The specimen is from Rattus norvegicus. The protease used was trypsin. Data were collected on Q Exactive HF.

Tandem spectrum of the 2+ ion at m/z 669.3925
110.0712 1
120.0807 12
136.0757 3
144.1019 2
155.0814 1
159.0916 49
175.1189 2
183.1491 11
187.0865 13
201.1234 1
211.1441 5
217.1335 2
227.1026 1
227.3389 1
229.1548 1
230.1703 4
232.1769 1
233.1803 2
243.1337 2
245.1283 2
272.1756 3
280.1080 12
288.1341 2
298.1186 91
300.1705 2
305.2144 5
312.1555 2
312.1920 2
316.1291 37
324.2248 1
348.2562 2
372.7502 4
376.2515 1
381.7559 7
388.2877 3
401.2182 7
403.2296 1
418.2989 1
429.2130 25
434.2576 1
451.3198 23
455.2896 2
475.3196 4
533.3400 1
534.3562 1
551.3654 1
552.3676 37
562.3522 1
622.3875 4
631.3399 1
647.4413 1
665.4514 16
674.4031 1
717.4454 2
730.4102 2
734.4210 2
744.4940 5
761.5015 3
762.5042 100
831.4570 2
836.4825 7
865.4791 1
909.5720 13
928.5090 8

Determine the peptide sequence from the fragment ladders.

Precursor m/z = 669.3925, charge = 2+, neutral mass = 1336.770 Da.

y ions: C-terminus first, starting mass water plus a proton (19.018):
y1 451.3198: +432.3020 = K(+304.21)
y2 552.3676: +101.0478 = T
y3 665.4514: +113.0838 = L/I
y4 762.5042: +97.0528 = P
y5 909.5720: +147.0678 = F
From the last y ion up to MH+: 428.21 = a gap that this step does not resolve

The b ladder begins at 1.007 (a proton) and is read from the N-terminus:
b2 316.1291: +315.1218 = a gap (could be E + W, in either order)
b3 429.2130: +113.0839 = L/I

Sequence with mass gaps: <gap 315.1218>LFPLTK(tmtpro). Any L could be I.

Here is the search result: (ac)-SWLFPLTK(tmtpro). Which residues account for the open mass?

315.1218: (ac)-SW, 315.122 by calculation
Its calculated mass is 1336.772 Da, and the precursor gives 1336.770.

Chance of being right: 99%
Ion assignments:
Imm-F	120.08
Imm-W	159.09
PL-CO internal	183.15
PL internal	211.14
FP-CO internal	217.13
FP internal	245.13
WL-CO internal	272.18
a2	288.13
b2-H2O	298.12
WL internal	300.17
whole tag	305.21
PLT internal	312.19
b2	316.13
y4-H2O^2+	372.75
y4^2+	381.76
a3	401.22
b3	429.21
y1	451.32
y5^2+	455.29
y2-H2O	534.36
y2	552.37
y3-H2O	647.44
y3	665.45
y4-H2O	744.49
y4	762.50
y5	909.57